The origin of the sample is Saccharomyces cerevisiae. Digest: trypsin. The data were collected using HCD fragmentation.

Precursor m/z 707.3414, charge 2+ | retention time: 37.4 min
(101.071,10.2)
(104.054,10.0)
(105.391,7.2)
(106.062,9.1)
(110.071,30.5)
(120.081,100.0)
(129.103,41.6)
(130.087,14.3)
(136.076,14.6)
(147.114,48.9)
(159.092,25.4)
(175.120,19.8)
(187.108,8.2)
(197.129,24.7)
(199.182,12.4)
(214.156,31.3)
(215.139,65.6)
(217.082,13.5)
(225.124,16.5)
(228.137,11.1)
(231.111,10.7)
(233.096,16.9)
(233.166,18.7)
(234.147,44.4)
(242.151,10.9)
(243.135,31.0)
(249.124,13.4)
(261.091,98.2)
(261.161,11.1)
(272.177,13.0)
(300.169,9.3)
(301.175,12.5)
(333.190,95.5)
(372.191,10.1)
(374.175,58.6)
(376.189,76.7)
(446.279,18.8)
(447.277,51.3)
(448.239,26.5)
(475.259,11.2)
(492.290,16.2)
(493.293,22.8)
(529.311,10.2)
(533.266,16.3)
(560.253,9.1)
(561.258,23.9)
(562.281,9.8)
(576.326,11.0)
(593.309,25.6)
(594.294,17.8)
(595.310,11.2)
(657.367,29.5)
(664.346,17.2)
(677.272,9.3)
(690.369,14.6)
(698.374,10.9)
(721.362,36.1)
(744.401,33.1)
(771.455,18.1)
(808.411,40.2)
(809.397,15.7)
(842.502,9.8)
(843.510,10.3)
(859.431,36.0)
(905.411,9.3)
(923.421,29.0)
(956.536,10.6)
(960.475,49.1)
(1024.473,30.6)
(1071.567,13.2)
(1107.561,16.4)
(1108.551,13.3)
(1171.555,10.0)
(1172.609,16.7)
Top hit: ELFTDSGAGTM[Oxidation]IR
Confidence: 99%
Modified residues: oxidation on M11; Mass error: +5.4 ppm; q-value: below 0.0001; Observed mass: 1412.668 Da
Peaks accounted for:
175.120	y1+
593.309	y5+
664.346	y6+
721.362	y7+
808.411	y8+
923.421	y9+
1024.473	y10+
1171.555	y11+
243.135	b2+
529.311	y5-CH4SO+
657.367	y7-CH4SO+
744.401	y8-CH4SO+
859.431	y9-CH4SO+
905.411	y9-H2O+
960.475	y10-CH4SO+
225.124	b2-H2O+
372.191	b3-H2O+
215.139	a2+
104.054	immonium M
120.081	immonium F